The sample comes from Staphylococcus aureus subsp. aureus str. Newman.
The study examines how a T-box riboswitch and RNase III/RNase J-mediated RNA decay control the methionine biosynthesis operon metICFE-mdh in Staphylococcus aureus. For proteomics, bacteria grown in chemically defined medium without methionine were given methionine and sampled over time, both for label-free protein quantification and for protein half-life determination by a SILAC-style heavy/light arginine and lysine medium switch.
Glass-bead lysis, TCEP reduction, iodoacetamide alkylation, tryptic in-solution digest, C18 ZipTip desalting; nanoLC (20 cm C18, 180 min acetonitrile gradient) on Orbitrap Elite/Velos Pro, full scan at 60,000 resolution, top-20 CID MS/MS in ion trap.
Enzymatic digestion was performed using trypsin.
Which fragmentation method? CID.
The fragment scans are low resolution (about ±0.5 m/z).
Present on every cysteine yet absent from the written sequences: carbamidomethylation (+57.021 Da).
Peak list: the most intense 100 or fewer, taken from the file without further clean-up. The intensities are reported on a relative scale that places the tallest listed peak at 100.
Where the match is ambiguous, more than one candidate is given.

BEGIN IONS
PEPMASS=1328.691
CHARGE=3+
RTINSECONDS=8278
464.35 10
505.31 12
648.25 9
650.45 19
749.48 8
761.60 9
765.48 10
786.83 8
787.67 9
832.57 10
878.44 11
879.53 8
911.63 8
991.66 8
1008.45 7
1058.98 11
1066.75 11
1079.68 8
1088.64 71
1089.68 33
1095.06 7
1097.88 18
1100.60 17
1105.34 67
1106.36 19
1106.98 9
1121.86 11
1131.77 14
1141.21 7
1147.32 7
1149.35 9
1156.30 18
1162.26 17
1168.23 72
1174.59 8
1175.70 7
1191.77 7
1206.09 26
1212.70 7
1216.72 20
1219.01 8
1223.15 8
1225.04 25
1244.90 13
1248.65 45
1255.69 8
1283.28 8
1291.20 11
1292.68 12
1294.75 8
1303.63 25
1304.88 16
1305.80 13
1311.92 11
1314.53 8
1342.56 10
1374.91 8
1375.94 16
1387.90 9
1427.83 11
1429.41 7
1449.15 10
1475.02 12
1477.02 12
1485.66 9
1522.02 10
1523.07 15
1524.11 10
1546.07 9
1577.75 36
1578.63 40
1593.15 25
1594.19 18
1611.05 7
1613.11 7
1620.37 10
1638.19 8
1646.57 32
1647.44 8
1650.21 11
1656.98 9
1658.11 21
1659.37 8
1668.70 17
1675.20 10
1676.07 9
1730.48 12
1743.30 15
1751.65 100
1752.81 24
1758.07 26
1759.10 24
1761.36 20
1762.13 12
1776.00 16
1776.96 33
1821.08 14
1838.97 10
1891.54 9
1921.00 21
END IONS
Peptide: LEAGLPLHGQDLTESITPYEGGIAFASKPLIDADFIGK
Match confidence: 0.90
Competing matches: nothing close
Elemental formula: C182H283N43O57
Calculated monoisotopic mass: 3983.0568 Da
Explained intensity: 30%
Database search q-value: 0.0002
Taxon: Staphylococcus aureus
Order not fixed by the main ion series: E2-L7, G9-E14, S15-T17, P18-I23, A33-D34, F35-K38
Annotated peaks: [(464.35, "y(4)"), (650.45, "y(6)"), (761.60, "y(14)++"), (765.48, "y(7)"), (878.44, "y(8)"), (991.66, "y(9)"), (1088.64, "y(10)"), (1089.68, "y(10) isotope"), (1097.88, "y(31)+++"), (1105.34, "y(21)++"), (1174.59, "b(34)+++"), (1216.72, "y(11)"), (1255.69, "y(24)++"), (1291.20, "y(37)+++"), (1303.63, "y(12)"), (1374.91, "y(13)"), (1375.94, "b(27)-H2O++"), (1449.15, "b(28)++"), (1522.02, "y(14)"), (1577.75, "y(30)++"), (1593.15, "y(15)"), (1594.19, "y(15) isotope"), (1656.98, "b(16)-H2O"), (1761.36, "b(34)++"), (1776.00, "b(17)")]